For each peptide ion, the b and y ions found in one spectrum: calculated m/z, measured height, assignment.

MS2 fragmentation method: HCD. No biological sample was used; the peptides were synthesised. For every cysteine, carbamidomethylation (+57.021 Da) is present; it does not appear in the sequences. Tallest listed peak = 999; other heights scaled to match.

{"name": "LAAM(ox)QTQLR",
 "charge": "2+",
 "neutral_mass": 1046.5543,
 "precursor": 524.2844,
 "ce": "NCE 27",
 "msms": [[175.1190, 155, "y1"], [185.1284, 551, "b2"], [256.1656, 190, "b3"], [288.2030, 138, "y2"], [396.7053, 362, "y6²⁺"], [403.2010, 103, "b4"], [416.2616, 155, "y3"], [432.2238, 999, "y7²⁺"], [467.7424, 396, "y8²⁺"], [517.3093, 344, "y4"], [531.2595, 34, "b5"], [645.3679, 500, "y5"], [760.3658, 17, "b7"], [792.4033, 258, "y6"], [863.4404, 465, "y7"], [873.4499, 17, "b8"], [934.4775, 155, "y8"]]}

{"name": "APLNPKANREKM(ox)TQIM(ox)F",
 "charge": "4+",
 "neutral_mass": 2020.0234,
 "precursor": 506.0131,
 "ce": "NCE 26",
 "msms": [[166.0863, 480, "y1"], [169.0972, 130, "b2"], [282.1812, 10, "b3"], [313.1216, 250, "y2"], [396.2242, 40, "b4"], [426.2057, 20, "y3"], [456.2469, 30, "b12³⁺"], [481.7802, 10, "b9²⁺"], [532.6156, 90, "b14³⁺"], [542.6094, 70, "y13³⁺"], [570.3103, 200, "b15³⁺"], [580.6238, 110, "y14³⁺"], [618.3185, 400, "y15³⁺"], [619.3221, 250, "b16³⁺"], [650.6694, 999, "y16³⁺"], [700.8367, 30, "y11²⁺"], [798.4197, 40, "b14²⁺"], [813.4105, 90, "y13²⁺"], [854.9618, 10, "b15²⁺"], [870.4320, 30, "y14²⁺"]]}

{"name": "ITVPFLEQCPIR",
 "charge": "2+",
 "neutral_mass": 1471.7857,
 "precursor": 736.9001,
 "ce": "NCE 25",
 "msms": [[175.1190, 10, "y1"], [215.1390, 60, "b2"], [385.2558, 20, "y3"], [545.2864, 30, "y4"], [580.3000, 999, "y9²⁺"], [629.8343, 200, "y10²⁺"], [673.3450, 40, "y5"], [802.3876, 60, "y6"], [915.4717, 60, "y7"], [1062.5400, 30, "y8"], [1159.5929, 350, "y9"], [1258.6613, 20, "y10"]]}

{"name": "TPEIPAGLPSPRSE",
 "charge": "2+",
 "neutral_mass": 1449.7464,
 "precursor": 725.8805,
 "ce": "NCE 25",
 "msms": [[199.1077, 100, "b2"], [328.1503, 569, "b3"], [441.2344, 719, "b4"], [488.2463, 30, "y4"], [505.7669, 190, "y10²⁺"], [538.2871, 10, "b5"], [562.3090, 60, "y11²⁺"], [575.2784, 10, "y5"], [609.3243, 30, "b6"], [666.3457, 20, "b7"], [672.3311, 240, "y6"], [675.3566, 70, "y13²⁺"], [779.4298, 70, "b8"], [785.4152, 20, "y7"], [842.4366, 50, "y8"], [913.4738, 30, "y9"], [1010.5266, 999, "y10"], [1123.6106, 30, "y11"], [1252.6532, 20, "y12"]]}

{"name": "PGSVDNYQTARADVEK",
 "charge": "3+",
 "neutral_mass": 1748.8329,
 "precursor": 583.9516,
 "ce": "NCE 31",
 "msms": [[147.1128, 619, "y1"], [155.0815, 333, "b2"], [242.1135, 262, "b3"], [276.1554, 166, "y2"], [341.1819, 48, "b4"], [375.2238, 238, "y3"], [456.2089, 309, "b5"], [509.2698, 48, "y9²⁺"], [561.2878, 48, "y5"], [570.2518, 71, "b6"], [590.8015, 71, "y10²⁺"], [647.8229, 452, "y11²⁺"], [688.3155, 357, "b13²⁺"], [705.3364, 595, "y12²⁺"], [717.3890, 95, "y6"], [737.8497, 71, "b14²⁺"], [754.8706, 262, "y13²⁺"], [798.3867, 523, "y14²⁺"], [802.3710, 190, "b15²⁺"], [826.8973, 999, "y15²⁺"], [889.4738, 119, "y8"], [1017.5323, 71, "y9"]]}

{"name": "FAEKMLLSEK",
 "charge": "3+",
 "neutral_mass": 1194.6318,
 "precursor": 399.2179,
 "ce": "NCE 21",
 "msms": [[147.1128, 70, "y1"], [219.1128, 120, "b2"], [238.6394, 40, "y4²⁺"], [276.1554, 20, "y2"], [295.1814, 20, "y5²⁺"], [304.1490, 10, "b5²⁺"], [348.1554, 20, "b3"], [360.6911, 40, "b6²⁺"], [363.1874, 290, "y3"], [417.2331, 20, "b7²⁺"], [424.7491, 110, "y7²⁺"], [476.2715, 300, "y4"], [489.2704, 350, "y8²⁺"], [524.7890, 999, "y9²⁺"], [589.3555, 110, "y5"], [607.2908, 90, "b5"], [720.3961, 200, "y6"], [833.4590, 10, "b7"], [848.4910, 30, "y7"]]}

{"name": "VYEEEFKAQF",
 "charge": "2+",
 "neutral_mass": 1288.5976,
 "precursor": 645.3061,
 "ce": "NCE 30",
 "msms": [[166.0863, 460, "y1"], [263.1390, 999, "b2"], [392.1816, 260, "b3"], [493.2769, 390, "y4"], [640.3453, 509, "y5"], [769.3879, 280, "y6"], [898.4305, 589, "y7"], [1027.4731, 689, "y8"], [1190.5364, 170, "y9"]]}

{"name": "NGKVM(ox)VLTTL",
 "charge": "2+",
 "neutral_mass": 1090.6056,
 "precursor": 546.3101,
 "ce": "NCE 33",
 "msms": [[132.1019, 390, "y1"], [172.0717, 40, "b2"], [233.1496, 999, "y2"], [273.6389, 100, "b5²⁺"], [300.1666, 90, "b3"], [323.1731, 120, "b6²⁺"], [334.1973, 120, "y3"], [379.7151, 50, "b7²⁺"], [399.2350, 180, "b4"], [430.2390, 130, "b8²⁺"], [480.7628, 20, "b9²⁺"], [546.2704, 380, "b5"], [645.3389, 799, "b6"], [758.4229, 340, "b7"], [859.4706, 160, "b8"], [960.5182, 40, "b9"]]}

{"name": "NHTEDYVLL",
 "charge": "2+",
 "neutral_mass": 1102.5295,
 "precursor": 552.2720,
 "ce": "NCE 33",
 "msms": [[132.1019, 210, "y1"], [245.1860, 400, "y2"], [252.1091, 230, "b2"], [353.1568, 80, "b3"], [482.1994, 80, "b4"], [597.2263, 390, "b5"], [760.2897, 999, "b6"], [859.3581, 719, "b7"], [972.4421, 70, "b8"]]}

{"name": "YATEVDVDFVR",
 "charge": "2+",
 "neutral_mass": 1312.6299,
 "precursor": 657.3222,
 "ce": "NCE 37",
 "msms": [[175.1190, 390, "y1"], [235.1077, 619, "b2"], [274.1874, 70, "y2"], [336.1554, 130, "b3"], [421.2558, 849, "y3"], [465.1980, 30, "b4"], [536.2827, 340, "y4"], [635.3511, 919, "y5"], [750.3781, 999, "y6"], [849.4465, 909, "y7"], [978.4891, 370, "y8"], [1079.5367, 569, "y9"], [1150.5739, 220, "y10"]]}

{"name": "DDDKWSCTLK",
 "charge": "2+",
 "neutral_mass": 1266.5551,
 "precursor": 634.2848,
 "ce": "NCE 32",
 "msms": [[147.1128, 349, "y1"], [231.0612, 180, "b2"], [260.1969, 169, "y2"], [346.0881, 72, "b3"], [361.2445, 108, "y3"], [461.7444, 241, "y7²⁺"], [474.1831, 72, "b4"], [519.2579, 409, "y8²⁺"], [521.2752, 144, "y4"], [576.7713, 229, "y9²⁺"], [608.3073, 710, "y5"], [660.2624, 132, "b5"], [747.2944, 60, "b6"], [794.3865, 999, "y6"], [907.3251, 36, "b7"], [922.4815, 96, "y7"], [1008.3727, 60, "b8"], [1037.5084, 60, "y8"], [1121.4568, 24, "b9"]]}

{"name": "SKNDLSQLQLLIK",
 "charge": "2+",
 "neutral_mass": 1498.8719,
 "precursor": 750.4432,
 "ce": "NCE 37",
 "msms": [[147.1128, 999, "y1"], [216.1343, 749, "b2"], [260.1969, 849, "y2"], [330.1772, 250, "b3"], [373.2809, 400, "y3"], [387.1931, 50, "b7²⁺"], [443.7351, 110, "b8²⁺"], [445.2041, 320, "b4"], [486.3650, 240, "y4"], [507.7644, 110, "b9²⁺"], [558.2882, 250, "b5"], [614.4236, 140, "y5"], [645.3203, 50, "b6"], [727.5076, 180, "y6"], [773.3788, 200, "b7"], [886.4629, 170, "b8"], [942.5983, 270, "y8"], [1014.5214, 280, "b9"], [1055.6823, 100, "y9"], [1127.6055, 190, "b10"], [1170.7092, 80, "y10"], [1240.6896, 60, "b11"], [1284.7522, 140, "y11"]]}

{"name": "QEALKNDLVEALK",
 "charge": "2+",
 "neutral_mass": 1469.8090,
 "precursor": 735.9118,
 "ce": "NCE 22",
 "msms": [[606.3170, 666, "b11²⁺"], [607.3611, 999, "y11²⁺"], [901.4989, 999, "y8"], [1029.5939, 666, "y9"]]}